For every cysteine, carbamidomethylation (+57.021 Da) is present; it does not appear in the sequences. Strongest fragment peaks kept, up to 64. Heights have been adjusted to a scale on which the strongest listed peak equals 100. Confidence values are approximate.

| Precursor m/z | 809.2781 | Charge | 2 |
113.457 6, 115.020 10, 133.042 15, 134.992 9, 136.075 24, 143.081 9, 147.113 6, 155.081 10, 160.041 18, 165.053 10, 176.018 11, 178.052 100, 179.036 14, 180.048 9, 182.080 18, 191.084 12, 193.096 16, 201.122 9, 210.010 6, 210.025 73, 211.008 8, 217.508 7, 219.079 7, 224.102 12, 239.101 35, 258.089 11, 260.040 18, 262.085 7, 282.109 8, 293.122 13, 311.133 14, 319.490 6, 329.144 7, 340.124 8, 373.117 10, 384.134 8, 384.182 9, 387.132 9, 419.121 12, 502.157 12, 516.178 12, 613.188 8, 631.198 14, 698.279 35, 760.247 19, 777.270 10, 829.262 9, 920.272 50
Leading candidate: DPCEEECPGSSMGY
ID confidence: 99%
Modifications: only the fixed ones | Chemical formula: C63H92N16O28S3 | Error: -0.8 ppm | Bonds covered: 7 of 13 | Measured neutral mass: 1616.542 Da | Specificity: one end was not made by the enzyme | Order not fixed by the main ion series: D1-C3, P8-M12
Interpreted peaks:
133.042 C(cam) immonium
136.075 Y immonium
182.080 y1
239.101 y2
329.144 PGSS internal
373.117 b3
387.132 PCE internal
419.121 CEE internal
502.157 b4
613.188 b5-H2O
631.198 b5
698.279 y7
760.247 b6
920.272 b7

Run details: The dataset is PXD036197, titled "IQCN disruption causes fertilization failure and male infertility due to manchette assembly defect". The analysed material came from Mus musculus. Recorded for this sample: strain: C57BL/6J; material: testis; time: 8 weeks of age; extract: calmodulin immunoprecipitation eluate. Proteins were proteolysed with trypsin. The instrument used was Q Exactive HF. Charge deconvolution was applied to those fragments whose charge was readable.